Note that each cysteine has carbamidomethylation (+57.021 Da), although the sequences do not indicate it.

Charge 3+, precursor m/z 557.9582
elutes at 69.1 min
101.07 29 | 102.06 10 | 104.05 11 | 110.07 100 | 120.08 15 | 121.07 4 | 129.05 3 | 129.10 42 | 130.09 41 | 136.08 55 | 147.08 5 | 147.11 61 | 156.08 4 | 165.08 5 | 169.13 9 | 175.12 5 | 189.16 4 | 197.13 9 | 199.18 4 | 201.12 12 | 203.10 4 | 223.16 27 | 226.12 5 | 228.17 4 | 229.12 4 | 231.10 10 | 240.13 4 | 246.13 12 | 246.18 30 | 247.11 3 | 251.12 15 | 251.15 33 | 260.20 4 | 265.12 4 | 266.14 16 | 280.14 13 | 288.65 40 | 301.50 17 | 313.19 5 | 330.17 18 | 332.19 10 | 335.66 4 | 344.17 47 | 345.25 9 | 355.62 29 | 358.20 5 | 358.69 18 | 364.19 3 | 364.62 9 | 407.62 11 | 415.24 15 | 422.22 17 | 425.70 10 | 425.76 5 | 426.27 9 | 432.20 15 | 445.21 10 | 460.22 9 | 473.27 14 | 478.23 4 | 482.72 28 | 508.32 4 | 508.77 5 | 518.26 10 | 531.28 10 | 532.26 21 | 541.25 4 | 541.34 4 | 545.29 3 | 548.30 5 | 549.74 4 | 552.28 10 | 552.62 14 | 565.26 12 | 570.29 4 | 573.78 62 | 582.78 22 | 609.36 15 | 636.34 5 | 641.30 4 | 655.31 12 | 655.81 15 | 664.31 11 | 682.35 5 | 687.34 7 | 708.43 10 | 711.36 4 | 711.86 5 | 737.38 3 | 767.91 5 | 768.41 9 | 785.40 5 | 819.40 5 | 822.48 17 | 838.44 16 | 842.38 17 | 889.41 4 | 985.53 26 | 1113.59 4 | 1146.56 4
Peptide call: HLGNHQYNVTYVVK
Probability correct: 0.99
Elemental formula: C76H114N22O21
Error: -0.1 ppm
Backbone bonds with an ion: 12 of 13
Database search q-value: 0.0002
Source protein: Filamin B (FLNB, A0A1D5NYG3)
Stretches of unproven order: G3-N4
Peak identities:
H immonium: 110.07
b10-H2O++: 573.78
y1: 147.11
Y immonium: 136.08
b6++: 344.17
y1-H2O: 129.10
y1-NH3: 130.09
b2: 251.15
y2: 246.18
Q immonium: 101.07
b8++: 482.72
a2: 223.16
y8: 985.53
b10++: 582.78
b9++: 532.26
y7: 822.48
b4: 422.22
b11-NH3++: 655.81
y5: 609.36
precursor-NH3+++ M+1: 552.62
b5++: 280.14
b11-H2O++: 655.31
int(VT): 201.12
b11++: 664.31
y6: 708.43
b7++: 425.70
precursor-NH3+++: 552.28
y3: 345.25
b6: 687.34
y9-H2O++: 548.30
y13++: 767.91
y12++ M+1: 711.86
y4: 508.32
y12++: 711.36
y9: 1113.59
int(YNVT): 478.23
int(TY): 265.12
b6-NH3++: 335.66
y2-H2O: 228.17
b10-H2O: 1146.56
int(VTY): 364.19
int(TY-H2O): 247.11

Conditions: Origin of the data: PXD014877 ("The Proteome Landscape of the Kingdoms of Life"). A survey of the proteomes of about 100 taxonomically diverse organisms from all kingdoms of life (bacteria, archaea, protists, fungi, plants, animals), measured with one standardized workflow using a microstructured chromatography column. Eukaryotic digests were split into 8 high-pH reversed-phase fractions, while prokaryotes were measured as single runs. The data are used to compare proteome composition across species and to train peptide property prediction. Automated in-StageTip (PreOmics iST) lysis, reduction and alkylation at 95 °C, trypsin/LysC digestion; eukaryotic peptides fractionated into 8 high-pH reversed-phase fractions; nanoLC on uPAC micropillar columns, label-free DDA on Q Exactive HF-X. Conditions of this sample: organism: Gallus gallus; fraction: high-pH fraction 7. Proteolytic enzyme: trypsin. Fragmentation type: HCD.